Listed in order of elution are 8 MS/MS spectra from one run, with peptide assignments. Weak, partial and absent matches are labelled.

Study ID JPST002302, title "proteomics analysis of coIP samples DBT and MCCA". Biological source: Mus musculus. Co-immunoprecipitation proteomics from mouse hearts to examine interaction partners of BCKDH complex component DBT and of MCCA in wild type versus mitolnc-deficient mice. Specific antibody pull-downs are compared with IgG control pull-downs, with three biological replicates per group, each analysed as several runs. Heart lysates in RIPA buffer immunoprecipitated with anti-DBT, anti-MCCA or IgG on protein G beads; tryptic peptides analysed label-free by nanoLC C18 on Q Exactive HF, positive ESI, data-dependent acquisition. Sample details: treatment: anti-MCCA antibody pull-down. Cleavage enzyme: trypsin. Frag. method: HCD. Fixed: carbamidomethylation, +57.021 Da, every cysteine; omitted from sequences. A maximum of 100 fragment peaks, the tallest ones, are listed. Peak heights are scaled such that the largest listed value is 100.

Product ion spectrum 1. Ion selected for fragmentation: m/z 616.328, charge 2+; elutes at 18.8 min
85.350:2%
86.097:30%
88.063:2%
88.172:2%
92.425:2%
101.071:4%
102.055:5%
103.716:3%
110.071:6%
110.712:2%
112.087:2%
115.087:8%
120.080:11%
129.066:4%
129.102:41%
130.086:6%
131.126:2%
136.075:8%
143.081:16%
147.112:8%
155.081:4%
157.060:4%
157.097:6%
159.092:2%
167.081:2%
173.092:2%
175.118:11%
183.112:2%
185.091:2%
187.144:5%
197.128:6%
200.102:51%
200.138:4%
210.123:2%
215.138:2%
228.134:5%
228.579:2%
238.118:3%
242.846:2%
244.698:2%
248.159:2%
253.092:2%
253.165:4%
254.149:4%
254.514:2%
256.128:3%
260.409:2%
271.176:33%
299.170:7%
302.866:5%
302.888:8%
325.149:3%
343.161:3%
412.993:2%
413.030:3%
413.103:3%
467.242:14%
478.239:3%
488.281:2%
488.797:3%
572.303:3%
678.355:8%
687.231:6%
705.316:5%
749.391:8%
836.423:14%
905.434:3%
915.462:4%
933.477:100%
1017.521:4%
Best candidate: AAGVPSASITW(ox)R (prob. 40%) or anything else (prob. 60%)
Fragment matches:
| m/z | ion |
|---|---|
| 86.10 | imm L/I |
| 101.07 | AG-CO internal |
| 112.09 | imm R-NH3 |
| 115.09 | a2 |
| 129.07 | AG internal |
| 129.10 | GV-CO internal |
| 143.08 | b2 |
| 157.10 | GV internal |
| 159.09 | imm W |
| 167.08 | PS-H2O internal |
| 175.12 | y1 |
| 185.09 | PS internal |
| 187.14 | IT-CO internal |
| 197.13 | VP internal |
| 200.10 | b3 |
| 215.14 | IT internal |
| 228.13 | AGV internal |
| 238.12 | PSA-H2O internal |
| 254.15 | GVP internal |
| 256.13 | PSA internal |
| 271.18 | a4 |
| 299.17 | b4 |
| 343.16 | PSAS internal |
| 467.24 | y8²⁺ |
| 478.24 | y3 |
| 678.36 | y5 |
| 749.39 | y6 |
| 836.42 | y7 |
| 915.46 | y8-H2O |
| 933.48 | y8 |

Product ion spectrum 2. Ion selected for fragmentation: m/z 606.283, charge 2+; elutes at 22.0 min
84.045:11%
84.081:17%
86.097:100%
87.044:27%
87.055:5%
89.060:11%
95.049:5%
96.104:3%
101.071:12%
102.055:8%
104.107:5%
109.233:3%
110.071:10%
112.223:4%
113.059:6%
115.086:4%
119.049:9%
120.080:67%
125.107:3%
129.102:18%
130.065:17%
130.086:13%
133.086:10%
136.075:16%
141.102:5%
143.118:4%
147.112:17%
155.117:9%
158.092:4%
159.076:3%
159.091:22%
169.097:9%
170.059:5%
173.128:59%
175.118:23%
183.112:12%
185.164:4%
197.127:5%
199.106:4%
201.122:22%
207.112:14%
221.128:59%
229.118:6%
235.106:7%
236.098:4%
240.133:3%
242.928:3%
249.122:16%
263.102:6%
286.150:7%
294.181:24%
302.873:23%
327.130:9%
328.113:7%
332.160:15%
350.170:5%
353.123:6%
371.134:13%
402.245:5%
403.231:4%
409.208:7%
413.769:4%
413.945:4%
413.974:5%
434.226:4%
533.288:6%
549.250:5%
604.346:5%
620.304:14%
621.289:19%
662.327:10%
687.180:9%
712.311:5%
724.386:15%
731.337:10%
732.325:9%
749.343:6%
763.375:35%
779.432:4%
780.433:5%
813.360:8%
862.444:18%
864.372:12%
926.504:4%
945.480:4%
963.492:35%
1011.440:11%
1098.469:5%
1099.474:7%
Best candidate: LSFDQPN(deam)DFK (prob. 75%) or LSFDQ(deam)PNDFK (prob. 20%)
Taxon: Mus musculus
Fragment matches under the best match:
| m/z | ion |
|---|---|
| 84.05 | imm Q-NH3 |
| 84.08 | imm K-NH3 |
| 86.10 | imm L/I |
| 101.07 | imm Q |
| 120.08 | imm F |
| 129.10 | y1-H2O |
| 130.09 | y1-NH3 |
| 147.11 | y1 |
| 173.13 | a2 |
| 183.11 | b2-H2O |
| 201.12 | b2 |
| 294.18 | y2 |
| 328.11 | PN(deam)D internal |
| 409.21 | y3 |
| 621.29 | y5 |
| 731.34 | y6-H2O |
| 732.33 | y6-NH3 |
| 749.34 | y6 |
| 864.37 | y7 |
| 1011.44 | y8 |
| 1098.47 | y9 |

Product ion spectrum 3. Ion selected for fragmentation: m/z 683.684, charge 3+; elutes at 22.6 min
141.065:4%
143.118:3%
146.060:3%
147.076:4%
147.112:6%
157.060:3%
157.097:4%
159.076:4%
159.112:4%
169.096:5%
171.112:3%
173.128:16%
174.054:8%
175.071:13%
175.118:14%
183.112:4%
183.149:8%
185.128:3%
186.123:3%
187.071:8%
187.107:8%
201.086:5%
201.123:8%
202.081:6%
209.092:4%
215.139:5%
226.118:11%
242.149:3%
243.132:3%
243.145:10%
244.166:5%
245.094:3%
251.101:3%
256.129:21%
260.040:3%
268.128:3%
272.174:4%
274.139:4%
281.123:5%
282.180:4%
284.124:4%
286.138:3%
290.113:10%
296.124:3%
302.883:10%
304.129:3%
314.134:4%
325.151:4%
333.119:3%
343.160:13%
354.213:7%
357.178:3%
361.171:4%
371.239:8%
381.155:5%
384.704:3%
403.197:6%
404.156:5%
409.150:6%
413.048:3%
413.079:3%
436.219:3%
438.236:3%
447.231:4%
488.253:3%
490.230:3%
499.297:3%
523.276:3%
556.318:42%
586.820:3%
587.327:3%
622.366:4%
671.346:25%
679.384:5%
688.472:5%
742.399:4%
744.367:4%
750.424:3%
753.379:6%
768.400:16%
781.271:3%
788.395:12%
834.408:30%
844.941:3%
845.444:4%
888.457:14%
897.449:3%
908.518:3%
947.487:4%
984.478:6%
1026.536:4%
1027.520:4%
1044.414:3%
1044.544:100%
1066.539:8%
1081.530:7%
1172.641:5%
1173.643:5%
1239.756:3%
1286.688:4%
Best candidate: SSVSLAW(diox)NKPIYDGGAPVR (prob. 85%) or anything else (prob. 15%)
Explained intensity: 64%; Taxon: Mus musculus; Residues whose order the peaks leave open: A6-W7, G15-A16, P17-V18
Fragment matches:
| m/z | ion |
|---|---|
| 147.08 | a2 |
| 157.06 | b2-H2O |
| 159.11 | SV-CO internal |
| 169.10 | AP internal |
| 173.13 | SL-CO internal |
| 175.07 | b2 |
| 175.12 | y1 |
| 183.11 | SL-H2O internal |
| 185.13 | LA internal |
| 186.12 | y3²⁺ |
| 187.11 | SV internal |
| 201.12 | SL internal |
| 226.12 | GAP internal |
| 243.15 | NK internal |
| 256.13 | b3-H2O |
| 274.14 | b3 |
| 290.11 | AW(diox) internal |
| 333.12 | W(diox)N internal |
| 343.16 | b4-H2O |
| 354.21 | y3-NH3 |
| 361.17 | b4 |
| 371.24 | y3 |
| 403.20 | LAW(diox) internal |
| 404.16 | AW(diox)N internal |
| 490.23 | SLAW(diox) internal |
| 499.30 | y5 |
| 556.32 | y6 |
| 586.82 | y11²⁺ |
| 587.33 | y11²⁺ 13C |
| 671.35 | y7 |
| 744.37 | y13-NH3²⁺ |
| 788.40 | y14²⁺ |
| 834.41 | y8 |
| 844.94 | y15²⁺ |
| 845.44 | y15²⁺ 13C |
| 888.46 | y16²⁺ |
| 947.49 | y9 |
| 1026.54 | y10-H2O |
| 1027.52 | y10-NH3 |
| 1044.54 | y10 |
| 1172.64 | y11 |
| 1173.64 | y11 13C |
| 1286.69 | y12 |

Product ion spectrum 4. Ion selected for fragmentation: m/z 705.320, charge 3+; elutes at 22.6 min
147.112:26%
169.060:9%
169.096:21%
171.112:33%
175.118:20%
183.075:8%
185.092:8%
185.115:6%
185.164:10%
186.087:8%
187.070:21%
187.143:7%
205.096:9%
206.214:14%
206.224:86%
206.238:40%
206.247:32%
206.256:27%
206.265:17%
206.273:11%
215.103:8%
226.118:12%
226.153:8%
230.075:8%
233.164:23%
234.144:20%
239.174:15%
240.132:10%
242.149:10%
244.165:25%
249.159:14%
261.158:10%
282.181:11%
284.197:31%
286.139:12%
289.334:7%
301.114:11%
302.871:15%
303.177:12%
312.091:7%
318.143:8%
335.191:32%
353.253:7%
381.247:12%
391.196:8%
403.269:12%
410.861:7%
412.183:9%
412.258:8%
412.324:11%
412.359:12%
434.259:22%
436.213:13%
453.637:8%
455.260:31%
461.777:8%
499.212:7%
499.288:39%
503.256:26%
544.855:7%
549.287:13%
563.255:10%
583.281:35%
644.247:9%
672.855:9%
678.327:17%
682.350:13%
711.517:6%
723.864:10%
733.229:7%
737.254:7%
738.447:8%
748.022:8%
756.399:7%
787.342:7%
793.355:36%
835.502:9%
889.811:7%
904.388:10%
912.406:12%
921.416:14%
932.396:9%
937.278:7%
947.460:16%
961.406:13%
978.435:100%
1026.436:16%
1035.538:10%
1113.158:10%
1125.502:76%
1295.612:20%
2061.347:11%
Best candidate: N(deam)GVGNSSGLGGSVNDDVFSSSR picked at isotope +1 (prob. 80%) or NGVGN(deam)SSGLGGSVNDDVFSSSR picked at isotope +1 (prob. 5%)
Taxon: Mus musculus
Fragment matches under the best match:
| m/z | ion |
|---|---|
| 175.12 | y1 |
| 436.21 | y4 |
| 563.26 | y10²⁺ |
| 583.28 | y5 |
| 682.35 | y6 |
| 787.34 | b9 |
| 912.41 | y8 |
| 921.42 | y19²⁺ |
| 1026.44 | y9 |
| 1125.50 | y10 |

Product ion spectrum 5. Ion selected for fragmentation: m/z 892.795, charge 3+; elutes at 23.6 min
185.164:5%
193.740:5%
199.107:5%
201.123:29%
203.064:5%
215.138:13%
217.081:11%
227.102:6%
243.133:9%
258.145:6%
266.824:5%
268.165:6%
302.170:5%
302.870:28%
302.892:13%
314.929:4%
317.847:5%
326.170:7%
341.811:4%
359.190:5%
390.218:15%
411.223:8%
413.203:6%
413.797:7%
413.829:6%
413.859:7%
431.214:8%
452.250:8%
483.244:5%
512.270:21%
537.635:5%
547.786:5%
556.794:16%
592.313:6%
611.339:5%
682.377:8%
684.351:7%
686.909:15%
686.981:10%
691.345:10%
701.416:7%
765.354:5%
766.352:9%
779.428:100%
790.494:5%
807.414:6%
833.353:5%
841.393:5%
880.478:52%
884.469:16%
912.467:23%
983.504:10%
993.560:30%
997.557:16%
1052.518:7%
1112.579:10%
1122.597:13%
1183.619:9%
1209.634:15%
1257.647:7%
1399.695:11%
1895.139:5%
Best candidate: KELDSITPDITPGWKGM(ox)SISDLAGK picked at isotope +1 (prob. 30%) or anything else (prob. 70%)
Fragment matches:
| m/z | ion |
|---|---|
| 258.15 | b2 |
| 547.79 | b10-H2O²⁺ |
| 556.79 | b10²⁺ |
| 684.35 | b13²⁺ |
| 884.47 | b8 |
| 1112.58 | b10 |
| 1122.60 | y11 |

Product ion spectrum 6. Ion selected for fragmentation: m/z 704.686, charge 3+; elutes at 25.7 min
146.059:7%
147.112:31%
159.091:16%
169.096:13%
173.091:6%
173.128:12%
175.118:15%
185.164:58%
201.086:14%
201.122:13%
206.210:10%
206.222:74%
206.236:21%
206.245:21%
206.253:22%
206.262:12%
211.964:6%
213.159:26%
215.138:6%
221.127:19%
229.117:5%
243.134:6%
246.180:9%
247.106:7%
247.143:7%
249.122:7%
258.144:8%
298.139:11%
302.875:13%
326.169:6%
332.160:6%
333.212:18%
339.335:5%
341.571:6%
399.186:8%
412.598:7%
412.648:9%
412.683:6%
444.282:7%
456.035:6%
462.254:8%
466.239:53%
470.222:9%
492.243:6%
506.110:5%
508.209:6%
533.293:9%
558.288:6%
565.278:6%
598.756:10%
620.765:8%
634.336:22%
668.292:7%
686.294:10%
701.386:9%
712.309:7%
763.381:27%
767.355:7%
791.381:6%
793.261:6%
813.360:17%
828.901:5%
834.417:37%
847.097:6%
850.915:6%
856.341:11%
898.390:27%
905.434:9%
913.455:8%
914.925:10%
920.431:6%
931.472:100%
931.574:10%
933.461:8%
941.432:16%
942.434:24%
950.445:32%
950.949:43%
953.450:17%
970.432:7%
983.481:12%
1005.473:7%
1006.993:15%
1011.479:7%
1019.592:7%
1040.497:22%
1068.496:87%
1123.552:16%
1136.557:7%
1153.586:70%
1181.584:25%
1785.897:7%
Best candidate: VLAENEYGIGLPAETAESVK plus a sodium ion in place of a proton (+21.982 Da), site not determined (prob. 90%)
Taxon: Mus musculus
Fragment matches:
| m/z | ion |
|---|---|
| 147.11 | y1 |
| 169.10 | PA internal |
| 173.09 | TA internal |
| 185.16 | a2 |
| 201.09 | AE internal |
| 213.16 | b2 |
| 246.18 | y2 |
| 258.14 | y5-H2O²⁺ |
| 298.14 | PAE internal |
| 333.21 | y3 |
| 399.19 | PAET internal |
| 462.25 | y4 |
| 466.24 | y9²⁺ |
| 470.22 | PAETA internal |
| 533.29 | y5 |
| 634.34 | y6 |
| 763.38 | y7 |
| 834.42 | y8 |
| 898.39 | b8 |
| 913.46 | y9-H2O |
| 914.93 | y17²⁺ |
| 931.47 | y9 |
| 941.43 | y18-H2O²⁺ |
| 950.45 | y18²⁺ |
| 950.95 | y18²⁺ 13C |
| 983.48 | a9 |
| 1006.99 | y19²⁺ |
| 1011.48 | b9 |
| 1040.50 | a10 |
| 1068.50 | b10 |
| 1153.59 | a11 |
| 1181.58 | b11 |

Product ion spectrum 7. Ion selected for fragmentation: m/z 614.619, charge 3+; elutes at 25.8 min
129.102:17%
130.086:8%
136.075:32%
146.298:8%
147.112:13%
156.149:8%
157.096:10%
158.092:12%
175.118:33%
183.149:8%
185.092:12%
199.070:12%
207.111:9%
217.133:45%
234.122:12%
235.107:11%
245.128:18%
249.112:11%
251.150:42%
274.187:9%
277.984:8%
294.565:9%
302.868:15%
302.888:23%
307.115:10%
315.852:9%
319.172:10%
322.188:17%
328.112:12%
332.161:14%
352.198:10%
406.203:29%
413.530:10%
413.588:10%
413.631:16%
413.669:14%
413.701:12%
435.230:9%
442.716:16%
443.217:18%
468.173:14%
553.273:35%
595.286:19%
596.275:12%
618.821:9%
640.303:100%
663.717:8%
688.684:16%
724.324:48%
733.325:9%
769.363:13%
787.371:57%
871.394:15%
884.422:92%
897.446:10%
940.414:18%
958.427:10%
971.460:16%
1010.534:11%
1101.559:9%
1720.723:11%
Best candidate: LHTQDQ(deam)FSPFSFSSGR (prob. 65%) or LHTQ(deam)DQFSPFSFSSGR (prob. 35%)
Taxon: Mus musculus
Fragment matches under the best match:
| m/z | ion |
|---|---|
| 157.10 | SP-CO internal |
| 158.09 | y1-NH3 |
| 175.12 | y1 |
| 185.09 | SP internal |
| 207.11 | FS-CO internal |
| 217.13 | PF-CO internal |
| 235.11 | FS internal |
| 245.13 | PF internal |
| 251.15 | b2 |
| 319.17 | y3 |
| 332.16 | FSP internal |
| 352.20 | b3 |
| 406.20 | y4 |
| 442.72 | y8²⁺ |
| 443.22 | y8²⁺ 13C |
| 553.27 | y5 |
| 595.29 | b5 |
| 640.30 | y6 |
| 724.32 | b6 |
| 769.36 | y7-H2O |
| 787.37 | y7 |
| 871.39 | b7 |
| 884.42 | y8 |
| 940.41 | b8-H2O |
| 958.43 | b8 |
| 971.46 | y9 |

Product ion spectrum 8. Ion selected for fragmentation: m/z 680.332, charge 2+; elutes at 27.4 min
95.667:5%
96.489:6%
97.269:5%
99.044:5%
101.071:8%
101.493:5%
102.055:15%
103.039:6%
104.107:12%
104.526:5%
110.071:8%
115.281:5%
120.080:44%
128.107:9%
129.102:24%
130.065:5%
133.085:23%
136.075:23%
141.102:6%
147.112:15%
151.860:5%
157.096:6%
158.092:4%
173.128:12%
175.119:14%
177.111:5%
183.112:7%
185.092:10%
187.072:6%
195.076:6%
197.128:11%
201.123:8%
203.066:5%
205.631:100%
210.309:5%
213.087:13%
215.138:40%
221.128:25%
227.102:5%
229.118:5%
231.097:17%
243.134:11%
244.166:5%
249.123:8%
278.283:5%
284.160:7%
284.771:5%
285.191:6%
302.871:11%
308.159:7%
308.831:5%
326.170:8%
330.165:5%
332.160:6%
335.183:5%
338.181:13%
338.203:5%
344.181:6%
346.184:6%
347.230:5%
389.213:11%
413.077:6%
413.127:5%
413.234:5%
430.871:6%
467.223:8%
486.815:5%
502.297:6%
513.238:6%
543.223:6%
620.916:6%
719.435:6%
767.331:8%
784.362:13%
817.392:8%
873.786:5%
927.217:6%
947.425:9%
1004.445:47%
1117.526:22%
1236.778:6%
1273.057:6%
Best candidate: EILGYW(diox)VEYR (prob. 90%)
Explained intensity: 27%; Taxon: Mus musculus; Residues whose order the peaks leave open: E1-I2, W6-V7
Fragment matches:
| m/z | ion |
|---|---|
| 102.06 | a1 |
| 136.08 | imm Y |
| 158.09 | y1-NH3 |
| 175.12 | y1 |
| 215.14 | a2 |
| 243.13 | b2 |
| 338.18 | y2 |
| 338.20 | b3-H2O |
| 413.23 | b4 |
| 467.22 | y3 |
| 767.33 | y5-NH3 |
| 784.36 | y5 |
| 947.43 | y6 |
| 1004.45 | y7 |
| 1117.53 | y8 |